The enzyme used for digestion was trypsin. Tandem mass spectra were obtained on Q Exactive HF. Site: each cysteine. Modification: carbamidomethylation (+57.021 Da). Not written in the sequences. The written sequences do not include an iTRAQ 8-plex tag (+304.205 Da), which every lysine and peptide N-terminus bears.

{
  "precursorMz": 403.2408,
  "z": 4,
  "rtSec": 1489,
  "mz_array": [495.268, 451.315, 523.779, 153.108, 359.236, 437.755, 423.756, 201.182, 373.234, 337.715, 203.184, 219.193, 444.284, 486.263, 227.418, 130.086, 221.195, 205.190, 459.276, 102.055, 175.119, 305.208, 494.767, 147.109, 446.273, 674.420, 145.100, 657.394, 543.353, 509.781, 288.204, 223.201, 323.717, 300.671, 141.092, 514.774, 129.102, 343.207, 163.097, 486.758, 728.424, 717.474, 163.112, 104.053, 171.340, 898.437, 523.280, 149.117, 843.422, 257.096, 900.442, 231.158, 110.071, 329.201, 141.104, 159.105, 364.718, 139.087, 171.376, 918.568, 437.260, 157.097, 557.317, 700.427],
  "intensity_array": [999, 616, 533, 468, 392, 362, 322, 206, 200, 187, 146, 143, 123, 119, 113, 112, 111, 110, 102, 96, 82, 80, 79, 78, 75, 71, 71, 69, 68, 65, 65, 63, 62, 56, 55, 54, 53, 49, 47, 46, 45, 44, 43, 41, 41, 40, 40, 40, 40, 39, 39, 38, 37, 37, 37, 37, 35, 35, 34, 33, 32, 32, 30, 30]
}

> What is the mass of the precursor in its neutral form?
The value is 1608.934 Da, the product of (m/z − 1.00728) and 4.

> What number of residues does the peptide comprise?
Peptide length = 9 residues.

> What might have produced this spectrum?
RVNAEDGLK
How sure: firm

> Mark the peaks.
451.32 → y1
231.16 → b1++
674.42 → b3
337.72 → b3++
373.23 → b4++
437.76 → b5++
495.27 → b6++
523.78 → b7++
543.35 → b2-NH3
657.39 → b3-NH3
329.20 → b3-NH3++
364.72 → b4-NH3++
486.26 → b6-H2O++
486.76 → b6-NH3++
514.77 → b7-H2O++
102.06 → immonium E

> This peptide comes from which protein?
cyclin-dependent kinase (LOC102188159, A0A8C2RF45), residues 1029 to 1037.

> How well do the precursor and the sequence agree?
The calculated m/z is 403.2425, so the error is -4.2 ppm.

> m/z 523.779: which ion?
Ion b7++ is the peak at m/z 523.779: the first 7 residues (RVNAEDG), charge 2+.

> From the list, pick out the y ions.
y1.